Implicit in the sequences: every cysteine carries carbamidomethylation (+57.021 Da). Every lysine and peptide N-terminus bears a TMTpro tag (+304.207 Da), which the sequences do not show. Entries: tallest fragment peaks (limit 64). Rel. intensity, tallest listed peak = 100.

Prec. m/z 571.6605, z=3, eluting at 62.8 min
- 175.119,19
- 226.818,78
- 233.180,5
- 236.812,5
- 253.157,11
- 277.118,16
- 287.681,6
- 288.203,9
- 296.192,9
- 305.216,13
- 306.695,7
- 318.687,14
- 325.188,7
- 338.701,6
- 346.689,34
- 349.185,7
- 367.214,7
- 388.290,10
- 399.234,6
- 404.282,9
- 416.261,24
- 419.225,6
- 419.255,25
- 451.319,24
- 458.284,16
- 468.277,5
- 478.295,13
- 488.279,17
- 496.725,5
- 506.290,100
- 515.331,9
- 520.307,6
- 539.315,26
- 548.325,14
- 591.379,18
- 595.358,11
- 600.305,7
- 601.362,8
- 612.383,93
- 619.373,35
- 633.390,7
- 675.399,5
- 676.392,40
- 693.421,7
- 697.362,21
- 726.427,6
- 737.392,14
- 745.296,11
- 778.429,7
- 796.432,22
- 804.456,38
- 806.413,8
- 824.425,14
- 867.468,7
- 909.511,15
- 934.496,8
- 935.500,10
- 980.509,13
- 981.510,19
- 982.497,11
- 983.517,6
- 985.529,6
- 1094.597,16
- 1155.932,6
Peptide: YAPPIAVPPEQAR (high, 90%)
Molecular formula: C73[13C]7H126N18[15N]2O21 | Calculated mass: 1711.9582 Da | From protein: Uncharacterized protein (Bd3040, Q6MIV6) | Protein positions: 96-108 | Taxon: Bdellovibrio bacteriovorus | Order not shown by the fragments: P3-I5, P9-A12
Interpreted peaks: y1 at 175.119 | y5 at 600.305 | y6 at 697.362 | y6(2+) at 349.185 | y7 at 796.432 | y8 at 867.468 | b1 at 468.277 | b2 at 539.315 | tag ion at 305.216

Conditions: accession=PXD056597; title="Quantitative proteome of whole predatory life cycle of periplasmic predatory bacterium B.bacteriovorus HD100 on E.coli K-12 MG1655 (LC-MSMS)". The sample was sourced from Bdellovibrio bacteriovorus HD100. Conditions of this sample: strain: HD100 and K-12 MG1655; material: cell pellet; genotype: wild type; medium: Ca/HEPES buffer. Proteins were subjected to digestion with trypsin. The data come from Orbitrap Fusion Lumos.